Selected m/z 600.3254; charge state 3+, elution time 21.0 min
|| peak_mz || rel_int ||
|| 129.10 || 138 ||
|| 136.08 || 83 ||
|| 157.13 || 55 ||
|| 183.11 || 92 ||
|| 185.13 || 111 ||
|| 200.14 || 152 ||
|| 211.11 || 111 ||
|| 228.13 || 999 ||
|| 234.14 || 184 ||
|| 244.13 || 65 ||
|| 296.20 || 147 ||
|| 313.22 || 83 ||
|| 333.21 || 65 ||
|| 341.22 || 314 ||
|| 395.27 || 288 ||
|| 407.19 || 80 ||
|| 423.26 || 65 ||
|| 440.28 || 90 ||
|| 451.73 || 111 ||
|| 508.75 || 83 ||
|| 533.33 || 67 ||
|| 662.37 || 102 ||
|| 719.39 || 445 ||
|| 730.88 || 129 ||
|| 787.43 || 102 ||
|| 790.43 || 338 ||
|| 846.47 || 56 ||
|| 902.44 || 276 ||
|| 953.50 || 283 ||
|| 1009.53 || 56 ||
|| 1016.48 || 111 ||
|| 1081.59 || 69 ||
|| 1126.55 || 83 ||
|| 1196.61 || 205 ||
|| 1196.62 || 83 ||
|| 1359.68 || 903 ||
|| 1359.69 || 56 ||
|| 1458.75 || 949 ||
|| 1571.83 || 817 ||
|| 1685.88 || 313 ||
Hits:
1. LNIVYDKYAGESLVSK - firm
Modified residues: none
Chemical formula: C82H131N19O26
Calculated monoisotopic mass: 1797.9513 Da
Backbone bonds with an ion: 13 of 15
Ions assigned:
228.13  b_2
1458.75  y_13
1359.68  y_12
1571.83  y_14
719.39  y_7
790.43  y_8
341.22  b_3
1685.88  y_15
953.50  y_9
1196.61  y_11
234.14  y_2
200.14  a_2
129.10  y_1-H2O
211.11  b_2-NH3
662.37  y_6
440.28  b_4
313.22  a_3
136.08  Imm-Y
1081.59  y_10
533.33  y_5
423.26  b_4-NH3
333.21  y_3
846.47  b_7
1009.53  b_8

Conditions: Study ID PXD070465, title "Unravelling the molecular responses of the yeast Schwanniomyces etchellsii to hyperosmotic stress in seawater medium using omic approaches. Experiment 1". Recorded for this sample: organism: Schwanniomyces etchellsii; strain: CECT 11406; material: yeast cells. Cleavage enzyme: trypsin. The measurements were made on TripleTOF 6600+.